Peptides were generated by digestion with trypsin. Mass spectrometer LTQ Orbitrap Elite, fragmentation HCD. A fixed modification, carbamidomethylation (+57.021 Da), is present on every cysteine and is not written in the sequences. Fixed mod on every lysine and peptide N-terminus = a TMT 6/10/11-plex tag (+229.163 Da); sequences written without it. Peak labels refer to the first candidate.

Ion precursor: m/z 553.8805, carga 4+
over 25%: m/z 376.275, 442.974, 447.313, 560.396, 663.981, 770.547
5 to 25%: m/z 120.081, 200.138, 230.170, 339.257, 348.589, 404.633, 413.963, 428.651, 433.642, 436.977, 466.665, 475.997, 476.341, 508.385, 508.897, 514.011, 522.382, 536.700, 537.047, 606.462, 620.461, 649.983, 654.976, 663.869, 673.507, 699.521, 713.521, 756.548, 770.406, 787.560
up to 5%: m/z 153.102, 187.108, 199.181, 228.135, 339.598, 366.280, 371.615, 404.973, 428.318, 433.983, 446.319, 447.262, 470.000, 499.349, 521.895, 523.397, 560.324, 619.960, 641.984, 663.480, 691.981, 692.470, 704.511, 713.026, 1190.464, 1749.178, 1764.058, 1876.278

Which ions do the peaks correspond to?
[(376.275, "y1"), (447.313, "y2"), (560.396, "y3"), (522.382, "b3++"), (348.589, "b3+++"), (413.963, "b5+++"), (442.974, "b6+++"), (475.997, "b7+++"), (514.011, "b8+++"), (187.108, "int(VS)"), (200.138, "int(NL-CO)"), (228.135, "int(NL)"), (230.170, "whole tag")]

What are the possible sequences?
KKVPVSVNLLAK
Confidence: 99%